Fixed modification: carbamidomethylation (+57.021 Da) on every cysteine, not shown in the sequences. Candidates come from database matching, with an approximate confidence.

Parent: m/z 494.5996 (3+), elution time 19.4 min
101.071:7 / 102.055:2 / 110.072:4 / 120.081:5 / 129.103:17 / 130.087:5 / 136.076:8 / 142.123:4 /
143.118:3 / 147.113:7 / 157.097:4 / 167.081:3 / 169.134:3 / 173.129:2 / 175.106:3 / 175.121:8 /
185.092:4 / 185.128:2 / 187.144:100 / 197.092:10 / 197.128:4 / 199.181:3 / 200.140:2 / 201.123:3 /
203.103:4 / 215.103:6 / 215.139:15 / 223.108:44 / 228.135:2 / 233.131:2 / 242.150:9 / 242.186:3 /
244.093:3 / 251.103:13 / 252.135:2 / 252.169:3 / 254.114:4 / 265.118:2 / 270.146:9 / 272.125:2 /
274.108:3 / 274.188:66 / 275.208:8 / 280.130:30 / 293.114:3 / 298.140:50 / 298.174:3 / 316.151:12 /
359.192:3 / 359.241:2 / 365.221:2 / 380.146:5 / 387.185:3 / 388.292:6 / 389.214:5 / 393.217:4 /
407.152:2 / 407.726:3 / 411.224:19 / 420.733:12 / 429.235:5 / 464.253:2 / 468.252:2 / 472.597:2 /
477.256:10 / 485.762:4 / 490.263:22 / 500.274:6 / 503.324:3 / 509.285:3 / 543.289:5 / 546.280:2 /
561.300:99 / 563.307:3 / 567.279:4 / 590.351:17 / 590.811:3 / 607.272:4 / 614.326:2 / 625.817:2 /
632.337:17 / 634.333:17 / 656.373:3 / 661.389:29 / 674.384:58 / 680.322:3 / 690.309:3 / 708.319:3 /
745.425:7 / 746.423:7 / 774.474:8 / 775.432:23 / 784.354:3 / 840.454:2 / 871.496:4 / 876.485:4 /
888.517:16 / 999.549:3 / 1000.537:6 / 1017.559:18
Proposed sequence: TISYENLASDIKK 0.99
Mods: none | Formula: C65H108N16O23 | Calculated mass: 1480.7773 Da | Matched intensity: 38% | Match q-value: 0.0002 | Protein's organism: Vibrio cholerae | Precursor neutral mass: 1480.777 Da
Fragment annotation: y1 = 147.113, y2 = 275.208, y3 = 388.292, y4 = 503.324, y5 = 590.351, y6 = 661.389, y7 = 774.474, y8 = 888.517, y9 = 1017.559, y9^2 = 509.285, y10^2 = 590.811, y11^2 = 634.333, b2 = 215.139, b6 = 708.319, y1-18 = 129.103, y1-17 = 130.087, y8-17 = 871.496, y9-18 = 999.549, y9-17 = 1000.537, y9-18^2 = 500.274, y11-17^2 = 625.817, b2-18 = 197.128, b6-18 = 690.309, a2 = 187.144, a6 = 680.322, internal SDI-18 = 298.140, internal SDI = 316.151, internal SYE = 380.146, internal LASD = 387.185, immonium E = 102.055, immonium Y = 136.076
Likely interfering peptide: GALLGTDALR, 2+, precursor 493.78. Ions: b3 = 242.150, y3 = 359.241, y6 = 632.337, y7 = 745.425

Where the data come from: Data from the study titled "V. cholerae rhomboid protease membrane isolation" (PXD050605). This sample is of Vibrio cholerae O1 biovar El Tor str. N16961 origin. Conditions of this sample: strain: N16961; material: membrane fraction; fraction: gel band 10. Cleaved with trypsin. Acquired on Orbitrap Fusion Lumos.